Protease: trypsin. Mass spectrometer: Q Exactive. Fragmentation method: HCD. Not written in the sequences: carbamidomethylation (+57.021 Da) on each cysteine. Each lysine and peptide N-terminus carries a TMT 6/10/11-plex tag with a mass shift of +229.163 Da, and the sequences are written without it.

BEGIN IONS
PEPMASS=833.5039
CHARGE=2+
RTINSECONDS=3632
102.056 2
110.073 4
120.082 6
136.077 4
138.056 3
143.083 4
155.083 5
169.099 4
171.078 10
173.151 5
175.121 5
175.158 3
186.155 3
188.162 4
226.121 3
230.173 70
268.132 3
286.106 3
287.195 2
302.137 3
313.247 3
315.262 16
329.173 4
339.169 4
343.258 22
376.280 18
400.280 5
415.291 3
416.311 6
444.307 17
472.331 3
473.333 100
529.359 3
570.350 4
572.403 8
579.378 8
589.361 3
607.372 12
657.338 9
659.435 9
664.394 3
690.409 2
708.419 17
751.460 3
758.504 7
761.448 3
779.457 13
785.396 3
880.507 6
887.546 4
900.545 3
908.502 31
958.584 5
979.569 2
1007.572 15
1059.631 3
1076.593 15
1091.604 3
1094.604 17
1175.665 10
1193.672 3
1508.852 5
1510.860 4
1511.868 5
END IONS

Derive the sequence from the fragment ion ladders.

Charge 2+ and m/z 833.5039 put the neutral mass of the precursor at 1664.993 Da.

y-ion series, C-terminus onward, starting at 19.018 (water plus a proton):
y1 376.280: +357.262 = K(+229.16)
y2 473.333: +97.053 = P
y3 572.403: +99.070 = V
y4 659.435: +87.032 = S
y5 758.504: +99.069 = V
y6 887.546: +129.042 = E
y7 958.584: +71.038 = A
y8 1059.631: +101.047 = T
From the final y ion to the whole peptide (MH+): 606.37 = unidentified residues

From the N-terminus, the b series, with one proton (1.007) as its origin:
b1 343.258: +342.251 = L/I with the terminal +229.16
b2 444.307: +101.049 = T
b3 607.372: +163.065 = Y
b4 708.419: +101.047 = T
b5 779.457: +71.038 = A
b6 908.502: +129.045 = E
b7 1007.572: +99.070 = V
b8 1094.604: +87.032 = S
b9 1193.672: +99.068 = V
Gap between the last b ion and the whole peptide (MH+, less water): 454.32 = a gap that could be K(+229.16) + P

For the matched peptide, LTYTAEVSVPK, the calculated mass is 1664.975 Da. Note that the steps do not separate L from I.

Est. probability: 99%
Ion assignments:
376.28 → y1
473.33 → y2
572.40 → y3
659.44 → y4
758.50 → y5
887.55 → y6
958.58 → y7
1059.63 → y8
343.26 → b1
444.31 → b2
607.37 → b3
708.42 → b4
779.46 → b5
908.50 → b6
1007.57 → b7
1094.60 → b8
1193.67 → b9
589.36 → b3-H2O
690.41 → b4-H2O
761.45 → b5-H2O
1076.59 → b8-H2O
1175.67 → b9-H2O
315.26 → a1
416.31 → a2
579.38 → a3
751.46 → a5
880.51 → a6
979.57 → a7
302.14 → internal-TAE
102.06 → immonium E
136.08 → immonium Y
230.17 → cleaved tag